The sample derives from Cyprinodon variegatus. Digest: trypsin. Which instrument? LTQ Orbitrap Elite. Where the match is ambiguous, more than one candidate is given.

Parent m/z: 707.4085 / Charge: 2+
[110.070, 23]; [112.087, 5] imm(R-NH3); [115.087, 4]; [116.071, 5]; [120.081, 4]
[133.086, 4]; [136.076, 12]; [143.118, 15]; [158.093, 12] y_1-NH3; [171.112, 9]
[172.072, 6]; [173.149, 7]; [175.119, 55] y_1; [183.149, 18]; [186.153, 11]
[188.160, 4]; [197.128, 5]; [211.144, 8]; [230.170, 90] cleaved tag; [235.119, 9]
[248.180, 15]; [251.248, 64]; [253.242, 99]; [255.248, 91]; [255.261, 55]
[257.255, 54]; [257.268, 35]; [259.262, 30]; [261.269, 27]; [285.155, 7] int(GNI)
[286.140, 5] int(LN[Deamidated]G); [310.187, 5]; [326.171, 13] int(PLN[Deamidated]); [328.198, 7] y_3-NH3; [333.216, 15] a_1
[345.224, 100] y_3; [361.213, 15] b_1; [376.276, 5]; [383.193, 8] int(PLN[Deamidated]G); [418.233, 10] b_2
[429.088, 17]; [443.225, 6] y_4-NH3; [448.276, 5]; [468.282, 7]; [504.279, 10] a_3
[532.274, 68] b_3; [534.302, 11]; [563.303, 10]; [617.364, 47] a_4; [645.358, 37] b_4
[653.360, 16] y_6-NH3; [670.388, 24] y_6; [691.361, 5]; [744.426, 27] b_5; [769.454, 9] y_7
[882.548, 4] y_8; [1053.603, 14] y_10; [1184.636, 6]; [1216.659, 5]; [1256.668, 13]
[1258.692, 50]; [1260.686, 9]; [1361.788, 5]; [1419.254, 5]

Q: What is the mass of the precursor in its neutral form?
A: The value is 1412.802 Da, the product of (m/z − 1.00728) and 2.

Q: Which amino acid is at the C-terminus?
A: R, arginine.

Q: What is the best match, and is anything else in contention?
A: [TMT6plex]-MGNIVPLN[Deamidated]GLR - 99%

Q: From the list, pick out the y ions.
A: y1, y3, y6, y7, y8 and y10.

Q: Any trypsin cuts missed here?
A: Missed sites: 0.

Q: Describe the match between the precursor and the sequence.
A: From the calculated m/z, 707.4079, an error of +0.8 ppm follows.

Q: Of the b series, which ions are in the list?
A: b1, b2, b3, b4 and b5.